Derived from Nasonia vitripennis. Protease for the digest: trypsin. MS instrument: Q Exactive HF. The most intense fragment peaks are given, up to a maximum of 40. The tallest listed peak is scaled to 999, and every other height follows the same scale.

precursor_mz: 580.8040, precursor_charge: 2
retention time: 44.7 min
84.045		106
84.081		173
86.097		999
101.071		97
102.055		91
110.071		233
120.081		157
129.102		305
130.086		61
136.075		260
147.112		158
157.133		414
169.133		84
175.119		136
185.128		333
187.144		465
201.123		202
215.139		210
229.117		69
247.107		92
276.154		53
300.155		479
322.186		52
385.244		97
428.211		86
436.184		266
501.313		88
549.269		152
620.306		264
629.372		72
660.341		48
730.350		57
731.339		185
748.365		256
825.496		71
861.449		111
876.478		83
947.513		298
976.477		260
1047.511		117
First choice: LADIQAIC[Carbamidomethyl]EK
Confidence: confident
Competing matches: none close
PTMs: carbamidomethylation on C8 | Chemical formula: C49H85N13O17S | Monoisotopic mass: 1159.5907 Da | Explained intensity: 68% | Backbone bonds with an ion: 9 of 9 | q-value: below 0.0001 | Neutral mass: 1159.593 Da
Assignments: 86.097 [immonium L/I], 300.155 [b(3)], 157.133 [a(2)], 185.128 [b(2)], 129.102 [y(1)-H2O], 436.184 [y(3)], 620.306 [y(5)], 976.477 [y(8)], 748.365 [y(6)], 201.123 [int. DI-CO], 731.339 [y(6)-NH3], 84.081 [immonium K-NH3], 147.112 [y(1)], 549.269 [y(4)], 1047.511 [y(9)], 861.449 [y(7)], 84.045 [immonium E-H2O], 101.071 [immonium Q], 102.055 [immonium E], 428.211 [int. ADIQ], 229.117 [int. DI], 130.086 [y(1)-NH3], 730.350 [y(6)-H2O], 276.154 [y(2)]